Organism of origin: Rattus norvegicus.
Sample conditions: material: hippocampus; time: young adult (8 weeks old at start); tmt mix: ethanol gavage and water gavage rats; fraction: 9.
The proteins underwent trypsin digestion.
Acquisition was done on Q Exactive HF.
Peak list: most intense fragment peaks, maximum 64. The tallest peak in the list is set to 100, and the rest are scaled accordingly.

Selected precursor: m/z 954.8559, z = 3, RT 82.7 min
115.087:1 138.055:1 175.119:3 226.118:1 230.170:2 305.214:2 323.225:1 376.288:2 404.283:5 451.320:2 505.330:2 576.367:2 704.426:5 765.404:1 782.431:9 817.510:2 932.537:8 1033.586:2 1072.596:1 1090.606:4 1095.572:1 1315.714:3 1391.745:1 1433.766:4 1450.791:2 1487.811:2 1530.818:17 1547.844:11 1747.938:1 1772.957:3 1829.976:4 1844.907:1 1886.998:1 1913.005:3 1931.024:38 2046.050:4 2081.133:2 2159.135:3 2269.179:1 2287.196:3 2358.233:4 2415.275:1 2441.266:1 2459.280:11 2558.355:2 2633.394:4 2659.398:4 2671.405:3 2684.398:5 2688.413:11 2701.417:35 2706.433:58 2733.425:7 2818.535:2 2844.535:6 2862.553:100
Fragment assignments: {"175.119": "y1 +R", "782.431": "y6", "1450.791": "y13", "1547.844": "y14 +P", "1772.957": "y16 +PQ", "1829.976": "y17 +G", "1931.024": "y18 +T", "2046.050": "y19 +D", "2159.135": "y20 +L", "2287.196": "y21 +Q", "2358.233": "y22 +A", "2459.280": "y23 +T", "404.283": "b1 +(tmtpro)-V", "505.330": "b2 +T", "576.367": "b3 +A", "704.426": "b4 +Q", "817.510": "b5 +L", "932.537": "b6 +D", "1033.586": "b7 +T", "1090.606": "b8 +G", "1315.714": "b10 +PQ", "2081.133": "b18", "765.404": "y6-NH3", "1095.572": "y9-NH3", "1433.766": "y13-NH3", "1530.818": "y14-NH3", "1913.005": "y18-H2O", "2269.179": "y21-H2O", "2441.266": "y23-H2O", "1072.596": "b8-H2O", "2671.405": "b23-NH3", "376.288": "a1", "2862.553": "precursor", "226.118": "internal PQ", "305.214": "intact tag"}
Candidates:
1) (tmtpro)-VTAQLDTGPQPPGALSSRPPWNLR	high
PTMs: a TMTpro tag on the N-terminus; Monoisotopic mass: 2861.5473 Da; Precursor error: -0.5 ppm; Protein: Ribosomal protein S6 kinase delta-1 (Rps6kc1, A0A0G2KB60); Neutral mass: 2861.546 Da